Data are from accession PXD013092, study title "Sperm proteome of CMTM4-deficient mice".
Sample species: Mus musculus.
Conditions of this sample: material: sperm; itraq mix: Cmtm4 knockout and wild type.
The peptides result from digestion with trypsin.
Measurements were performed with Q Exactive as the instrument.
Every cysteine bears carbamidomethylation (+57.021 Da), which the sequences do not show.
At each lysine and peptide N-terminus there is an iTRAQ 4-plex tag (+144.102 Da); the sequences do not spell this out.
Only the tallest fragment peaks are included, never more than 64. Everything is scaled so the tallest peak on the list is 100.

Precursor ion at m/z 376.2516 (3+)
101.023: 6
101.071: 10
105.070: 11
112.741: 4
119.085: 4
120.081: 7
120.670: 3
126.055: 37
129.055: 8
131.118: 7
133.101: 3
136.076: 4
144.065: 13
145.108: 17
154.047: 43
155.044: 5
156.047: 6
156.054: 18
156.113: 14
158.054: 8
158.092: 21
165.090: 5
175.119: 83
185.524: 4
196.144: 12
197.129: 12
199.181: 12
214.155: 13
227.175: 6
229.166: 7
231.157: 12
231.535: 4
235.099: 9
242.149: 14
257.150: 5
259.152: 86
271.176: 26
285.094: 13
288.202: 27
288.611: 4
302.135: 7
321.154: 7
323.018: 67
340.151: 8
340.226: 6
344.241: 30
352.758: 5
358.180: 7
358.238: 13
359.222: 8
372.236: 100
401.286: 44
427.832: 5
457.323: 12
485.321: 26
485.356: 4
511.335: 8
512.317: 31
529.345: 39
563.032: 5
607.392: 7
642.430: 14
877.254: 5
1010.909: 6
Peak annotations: 175.119 y1 +R, 288.202 y2 +L, 401.286 y3 +L, 529.345 y4 +Q, 642.430 y5 +L, 259.152 b1 +N, 372.236 b2 +L, 485.321 b3 +I, 158.092 y1-NH3, 271.176 y2-NH3, 511.335 y4-H2O, 512.317 y4-NH3, 231.157 a1, 344.241 a2, 457.323 a3, 199.181 int LI-CO, 214.155 int LQ-CO, 227.175 int LI, 242.149 int LQ, 101.071 imm. Q, 145.108 intact tag
Possible identities:
1. NLILQLLR, 0.99
Elemental formula: C49[13C]3H95N14[15N]O12 | Cleavages seen: 7 of 7 | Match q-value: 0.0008 | Protein match: Testis-specific serine/threonine-protein kinase 4 (Tssk4, Q9D411) | Species: Mus musculus | Observed mass: 1125.733 Da | Order not fixed by the main ion series: none